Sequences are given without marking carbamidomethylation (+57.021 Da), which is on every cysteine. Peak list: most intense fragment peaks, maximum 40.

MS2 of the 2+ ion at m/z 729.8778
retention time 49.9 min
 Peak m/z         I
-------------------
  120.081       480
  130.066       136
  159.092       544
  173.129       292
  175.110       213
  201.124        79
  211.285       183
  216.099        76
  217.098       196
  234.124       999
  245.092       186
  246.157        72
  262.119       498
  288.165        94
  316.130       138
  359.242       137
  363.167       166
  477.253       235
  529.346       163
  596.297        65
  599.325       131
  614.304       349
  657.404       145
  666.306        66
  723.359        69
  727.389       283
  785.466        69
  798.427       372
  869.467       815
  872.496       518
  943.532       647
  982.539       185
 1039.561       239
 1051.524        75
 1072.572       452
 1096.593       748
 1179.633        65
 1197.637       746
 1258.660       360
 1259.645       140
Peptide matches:
  NFTGGIAALHSGWK - 0.99
Chemical formula: C67H99N19O18
Calculated mass: 1457.7415 Da
Precursor error: -0.3 ppm
Explained intensity: 61%
Bonds covered: 8 of 13
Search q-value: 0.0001
Neutral mass: 1457.741 Da
Residues whose order the peaks leave open: N1-F2, H10-K14
Explained peaks:
F immonium	120.081
W immonium	159.092
internal TGG	216.099
a2	234.124
b2-NH3	245.092
b2	262.119
b3	363.167
y5-H2O	596.297
y12++	599.325
y5	614.304
y6	727.389
y7	798.427
y8	869.467
y9	982.539
y10	1039.561
b11-H2O	1051.524
y11	1096.593
y12-H2O	1179.633
y12	1197.637

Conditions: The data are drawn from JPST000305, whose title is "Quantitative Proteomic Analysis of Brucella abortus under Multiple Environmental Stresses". The sample comes from Brucella abortus. Conditions of this sample: strain: 104-M; material: cells. The digestion used trypsin. Measured on Q Exactive.